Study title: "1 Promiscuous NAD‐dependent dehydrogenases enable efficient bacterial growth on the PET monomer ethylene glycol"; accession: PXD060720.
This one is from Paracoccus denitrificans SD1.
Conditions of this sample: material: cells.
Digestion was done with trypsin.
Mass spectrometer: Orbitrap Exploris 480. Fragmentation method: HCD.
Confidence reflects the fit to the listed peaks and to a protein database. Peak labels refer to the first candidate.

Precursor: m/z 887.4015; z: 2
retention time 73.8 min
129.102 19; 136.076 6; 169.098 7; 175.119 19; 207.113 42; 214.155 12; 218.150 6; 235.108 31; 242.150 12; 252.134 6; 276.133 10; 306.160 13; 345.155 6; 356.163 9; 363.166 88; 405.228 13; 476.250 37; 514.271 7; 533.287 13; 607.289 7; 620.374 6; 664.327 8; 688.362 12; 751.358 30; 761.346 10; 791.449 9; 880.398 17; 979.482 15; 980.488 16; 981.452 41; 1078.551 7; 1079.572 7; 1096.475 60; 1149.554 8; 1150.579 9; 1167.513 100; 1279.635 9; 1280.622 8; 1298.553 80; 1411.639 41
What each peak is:
ion	m/z
y1 +R	175.119
y2 +M	306.160
y3 +V	405.228
y4 +Q	533.287
y5 +M	664.327
y6 +S	751.358
y7 +E	880.398
y8 +T	981.452
y9 +D	1096.475
y10 +A	1167.513
y11 +M	1298.553
y12 +L	1411.639
b2 +SF	235.108
b3 +Q	363.166
b4 +L	476.250
b5 +M	607.289
y13-H2O²⁺	761.346
b3-H2O	345.155
a2	207.113
internal-QL-CO	214.155
internal-QL	242.150
internal-FQ	276.133
Plausible peptides:
* SFQLMADTESMQVMR	99%
Modifications: none | Chemical formula: C73H120N20O25S3 | Calculated monoisotopic mass: 1772.7896 Da | Precursor mass error: -0.6 ppm | Matched intensity: 81% | Bond coverage: 13 of 14 | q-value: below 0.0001 | Protein: Octaprenyl diphosphate synthase (Pden_2031, A1B3M9) | Location: 128-142 | Taxon: Paracoccus denitrificans